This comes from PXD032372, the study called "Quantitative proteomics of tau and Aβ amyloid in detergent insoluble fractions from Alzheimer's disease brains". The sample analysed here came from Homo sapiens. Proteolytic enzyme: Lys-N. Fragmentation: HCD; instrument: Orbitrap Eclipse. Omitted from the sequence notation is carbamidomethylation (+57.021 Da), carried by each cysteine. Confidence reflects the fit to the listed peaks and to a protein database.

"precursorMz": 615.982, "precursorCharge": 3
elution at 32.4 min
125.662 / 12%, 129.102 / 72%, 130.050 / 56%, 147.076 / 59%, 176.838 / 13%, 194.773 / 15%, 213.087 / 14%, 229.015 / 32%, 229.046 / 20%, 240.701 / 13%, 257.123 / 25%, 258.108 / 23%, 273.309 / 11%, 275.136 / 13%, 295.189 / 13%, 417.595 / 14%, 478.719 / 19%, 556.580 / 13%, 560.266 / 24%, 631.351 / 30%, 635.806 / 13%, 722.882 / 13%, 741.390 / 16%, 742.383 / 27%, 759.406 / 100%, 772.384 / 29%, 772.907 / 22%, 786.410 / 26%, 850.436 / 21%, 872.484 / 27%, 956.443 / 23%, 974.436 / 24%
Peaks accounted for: y1 147.076; y2 275.136; y5 631.351; y6 759.406; y7 872.484; b5 560.266; b9 974.436; b14++ 786.410; b15++ 850.436; y1-NH3 130.050; y2-H2O 257.123; y2-NH3 258.108; y6-H2O 741.390; y6-NH3 742.383; b9-H2O 956.443; b9-H2O++ 478.719; int(PD) 213.087
Call: KESQSPDTTIQRTVQQ
How sure: 90%
Runners-up: none
Modifications: none
Elemental formula: C75H128N24O30
Calculated mass: 1844.9228 Da
Matched intensity: 64%
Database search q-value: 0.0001
From protein: Transportin-1 (TNPO1, Q92973)
Location: 28-43
Organism: Homo sapiens
Observed mass: 1844.924 Da
Residues the ladder does not order: K1-S5, P6-T9, R12-V14